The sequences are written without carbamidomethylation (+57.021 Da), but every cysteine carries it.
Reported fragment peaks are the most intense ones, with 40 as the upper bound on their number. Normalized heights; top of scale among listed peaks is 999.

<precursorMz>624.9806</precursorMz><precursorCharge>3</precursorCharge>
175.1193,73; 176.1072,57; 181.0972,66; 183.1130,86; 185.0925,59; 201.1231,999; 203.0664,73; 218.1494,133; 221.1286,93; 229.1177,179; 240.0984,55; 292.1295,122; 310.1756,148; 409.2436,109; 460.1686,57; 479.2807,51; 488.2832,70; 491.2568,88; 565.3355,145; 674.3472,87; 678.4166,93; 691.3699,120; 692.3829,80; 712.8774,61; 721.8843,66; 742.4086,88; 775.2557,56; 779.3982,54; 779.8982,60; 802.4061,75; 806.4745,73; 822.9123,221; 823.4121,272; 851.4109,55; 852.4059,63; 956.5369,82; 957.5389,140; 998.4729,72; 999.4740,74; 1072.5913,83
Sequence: DLSDEQIDQLRNEVAK
Certainty: strong
Modified residues: none
Calculated mass: 1871.9225 Da
Precursor error: -1.3 ppm
Intensity explained: 53%
Species: Pseudomonas aeruginosa
Observed mass: 1871.920 Da
Peak annotations: 201.1231: a2, 203.0664: SD internal, 218.1494: y2, 229.1177: b2, 460.1686: SDEQ internal, 479.2807: y8^2, 712.8774: y12-18^2, 721.8843: y12^2, 779.3982: y13^2, 779.8982: y13^2 M+1, 822.9123: y14^2, 823.4121: y14^2 M+1, 957.5389: y8, 1072.5913: y9

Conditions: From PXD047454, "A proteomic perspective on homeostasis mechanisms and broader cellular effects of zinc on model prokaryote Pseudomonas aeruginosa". Biological source: Pseudomonas aeruginosa PAO1. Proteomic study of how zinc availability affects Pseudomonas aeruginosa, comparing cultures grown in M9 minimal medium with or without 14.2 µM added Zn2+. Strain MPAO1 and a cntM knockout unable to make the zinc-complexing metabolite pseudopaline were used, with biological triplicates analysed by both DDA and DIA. Cell pellets lysed in HEPES/SDS, benzonase, DTT/iodoacetamide, magnetic bead (SP3-like) clean-up, trypsin digestion; C18 nanoLC 240-min gradient on Q Exactive, DDA top10 and DIA 24 m/z windows. The sample: material: cells; medium: M9 minimal medium; time: 16 h (mid-log phase). The peptides come from proteins digested with trypsin. Instrument used: Q Exactive.